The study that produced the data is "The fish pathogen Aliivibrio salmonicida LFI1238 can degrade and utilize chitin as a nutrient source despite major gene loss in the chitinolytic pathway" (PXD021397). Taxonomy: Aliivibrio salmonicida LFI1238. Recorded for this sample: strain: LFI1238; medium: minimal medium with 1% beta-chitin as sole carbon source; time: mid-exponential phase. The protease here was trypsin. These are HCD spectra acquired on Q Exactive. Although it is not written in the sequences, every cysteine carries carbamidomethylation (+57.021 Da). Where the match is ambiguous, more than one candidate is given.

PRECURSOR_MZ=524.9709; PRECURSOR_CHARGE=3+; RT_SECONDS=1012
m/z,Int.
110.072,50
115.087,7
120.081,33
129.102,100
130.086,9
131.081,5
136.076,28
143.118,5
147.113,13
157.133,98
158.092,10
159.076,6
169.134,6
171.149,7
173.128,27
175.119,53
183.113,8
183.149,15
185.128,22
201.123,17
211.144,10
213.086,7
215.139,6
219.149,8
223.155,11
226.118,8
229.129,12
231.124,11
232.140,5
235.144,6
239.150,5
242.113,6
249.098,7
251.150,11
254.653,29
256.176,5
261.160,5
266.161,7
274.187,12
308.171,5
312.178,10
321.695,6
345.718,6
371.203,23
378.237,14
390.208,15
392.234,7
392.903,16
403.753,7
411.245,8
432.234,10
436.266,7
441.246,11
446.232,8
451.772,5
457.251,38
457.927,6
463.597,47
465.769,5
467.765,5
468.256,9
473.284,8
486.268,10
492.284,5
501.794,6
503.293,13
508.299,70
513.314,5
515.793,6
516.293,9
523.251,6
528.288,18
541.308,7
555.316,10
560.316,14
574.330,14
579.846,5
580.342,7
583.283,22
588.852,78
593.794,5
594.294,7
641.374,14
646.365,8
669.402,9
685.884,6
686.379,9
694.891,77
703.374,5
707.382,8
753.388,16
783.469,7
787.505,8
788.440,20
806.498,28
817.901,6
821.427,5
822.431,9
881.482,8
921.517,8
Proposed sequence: ALPDVRDGLKPVHR
Probability: 99%
Modifications: none | Error: +0.8 ppm | Intensity explained: 45% | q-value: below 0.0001 | Protein: DNA gyrase subunit A (gyrA, B6EN41) | Stretches of unproven order: A1-L2, V5-R6, G8-K10
Peak annotations:
imm H	110.072
a2	157.133
y1-NH3	158.092
y1	175.119
b2	185.128
y4^2+	254.653
y2	312.178
int(DVR)	371.203
y7^2+	403.753
y3	411.245
y12^3+	463.597
int(PDVR)	468.256
y4	508.299
y10-H2O^2+	579.846
y10-NH3^2+	580.342
int(PDVRD)	583.283
y10^2+	588.852
y11^2+	646.365
y12-H2O^2+	685.884
y12-NH3^2+	686.379
y12^2+	694.891
y7	806.498
y8	921.517
Likely also present: LGHKHPLFLAPQGR (3+, m/z 524.30): y2 232.140, b3 308.171, b4 436.266, y4 457.251, y5 528.288, y6 641.374, y7 788.440